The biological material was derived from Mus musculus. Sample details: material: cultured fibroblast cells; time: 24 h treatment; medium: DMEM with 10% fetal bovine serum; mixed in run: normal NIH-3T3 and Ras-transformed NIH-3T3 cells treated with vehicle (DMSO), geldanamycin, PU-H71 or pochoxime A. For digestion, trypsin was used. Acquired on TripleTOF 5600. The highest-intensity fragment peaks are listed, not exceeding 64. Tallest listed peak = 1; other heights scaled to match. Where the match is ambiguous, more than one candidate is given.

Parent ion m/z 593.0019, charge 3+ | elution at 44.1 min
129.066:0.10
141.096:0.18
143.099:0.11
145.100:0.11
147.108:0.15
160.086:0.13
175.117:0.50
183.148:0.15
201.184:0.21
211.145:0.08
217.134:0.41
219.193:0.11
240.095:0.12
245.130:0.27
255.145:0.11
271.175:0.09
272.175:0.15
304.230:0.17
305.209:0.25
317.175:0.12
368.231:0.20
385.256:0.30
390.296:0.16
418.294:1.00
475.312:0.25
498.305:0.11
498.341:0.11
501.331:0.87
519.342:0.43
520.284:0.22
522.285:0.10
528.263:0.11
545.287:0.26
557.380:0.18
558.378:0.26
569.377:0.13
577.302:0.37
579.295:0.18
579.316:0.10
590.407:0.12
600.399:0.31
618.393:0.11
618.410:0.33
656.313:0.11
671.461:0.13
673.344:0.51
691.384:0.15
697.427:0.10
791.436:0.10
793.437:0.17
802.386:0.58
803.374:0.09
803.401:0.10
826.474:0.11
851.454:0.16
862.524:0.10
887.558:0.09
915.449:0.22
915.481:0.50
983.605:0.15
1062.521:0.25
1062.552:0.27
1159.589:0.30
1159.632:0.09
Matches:
1. (itraq8)-ITVPFLEQC(cam)PIR (very high)
Mods: an iTRAQ 8-plex tag on the N-terminus and carbamidomethylation on C9
Formula: C74[13C]7H133N20[15N]O21S
Calculated monoisotopic mass: 1775.9911 Da
Matched intensity: 59%
Backbone bonds with an ion: 10 of 11
Organism: Mus musculus
Precursor neutral mass: 1775.984 Da
Order taken from the database: P10-I11
Matched peaks:
| m/z | ion |
|---|---|
| 175.117 | y1 |
| 385.256 | y3 |
| 545.287 | y4 |
| 673.344 | y5 |
| 802.386 | y6 |
| 915.481 | y7 |
| 1062.552 | y8 |
| 1159.589 | y9 |
| 418.294 | b1 |
| 519.342 | b2 |
| 618.410 | b3 |
| 862.524 | b5 |
| 271.175 | y2-NH3 |
| 368.231 | y3-NH3 |
| 528.263 | y4-NH3 |
| 656.313 | y5-NH3 |
| 501.331 | b2-H2O |
| 600.399 | b3-H2O |
| 390.296 | a1 |
| 590.407 | a3 |
| 183.148 | int(PI-CO) |
| 211.145 | int(PI) |
| 217.134 | int(PF-CO) |
| 245.130 | int(PF) |
| 305.209 | tag ion |
Likely also present: (itraq8)-IGSMTGVEQALLPR [z=3] - y4 498.341, y5 569.377, y7 826.474, b6 851.454